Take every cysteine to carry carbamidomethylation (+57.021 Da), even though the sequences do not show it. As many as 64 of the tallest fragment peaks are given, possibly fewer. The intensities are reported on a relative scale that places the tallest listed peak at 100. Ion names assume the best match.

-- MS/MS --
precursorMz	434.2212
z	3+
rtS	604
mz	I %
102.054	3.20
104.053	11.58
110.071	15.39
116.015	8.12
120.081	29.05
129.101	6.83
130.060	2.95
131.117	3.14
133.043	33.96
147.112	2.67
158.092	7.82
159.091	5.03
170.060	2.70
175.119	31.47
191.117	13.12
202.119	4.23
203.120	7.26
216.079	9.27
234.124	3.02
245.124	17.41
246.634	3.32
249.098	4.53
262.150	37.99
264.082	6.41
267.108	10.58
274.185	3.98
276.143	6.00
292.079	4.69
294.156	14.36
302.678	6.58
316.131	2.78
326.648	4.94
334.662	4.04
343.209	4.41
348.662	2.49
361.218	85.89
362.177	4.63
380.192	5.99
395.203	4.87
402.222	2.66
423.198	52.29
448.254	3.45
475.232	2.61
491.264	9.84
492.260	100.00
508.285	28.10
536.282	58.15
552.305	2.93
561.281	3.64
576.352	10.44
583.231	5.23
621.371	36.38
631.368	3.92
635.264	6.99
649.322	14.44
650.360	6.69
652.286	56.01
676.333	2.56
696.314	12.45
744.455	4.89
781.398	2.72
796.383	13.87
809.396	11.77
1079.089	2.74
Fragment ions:
  102.05 imm(E)
  104.05 imm(M)
  110.07 imm(H)
  129.10 a2
  133.04 imm(C(cam))
  158.09 y1-NH3
  175.12 y1
  245.12 y2-NH3
  246.63 y4 2+
  249.10 int(HE-H2O)
  262.15 y2
  264.08 int(CM-CO)
  267.11 int(HE)
  276.14 b3-H2O
  292.08 int(CM)
  294.16 b3
  326.65 y5 2+
  343.21 y3-H2O
  361.22 y3
  380.19 int(HEL)
  395.20 a4
  423.20 b4
  475.23 y4-NH3
  492.26 y4
  508.29 a5
  536.28 b5
  635.26 y5-NH3
  652.29 y5
  781.40 a7
  809.40 b7
Top candidate: GVHELLCMVSR
Estimated confidence: very high
PTMs: only the fixed ones; Molecular formula: C54H93N17O16S2; Backbone bonds with an ion: 8 of 10; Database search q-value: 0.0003; Precursor neutral mass: 1299.642 Da; Residues the ladder does not order: G1-H3

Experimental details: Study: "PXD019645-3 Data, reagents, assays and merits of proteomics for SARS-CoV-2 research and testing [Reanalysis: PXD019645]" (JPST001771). The sample: material: cells. Digestion was done with trypsin. The peptides were measured on Orbitrap Fusion Lumos.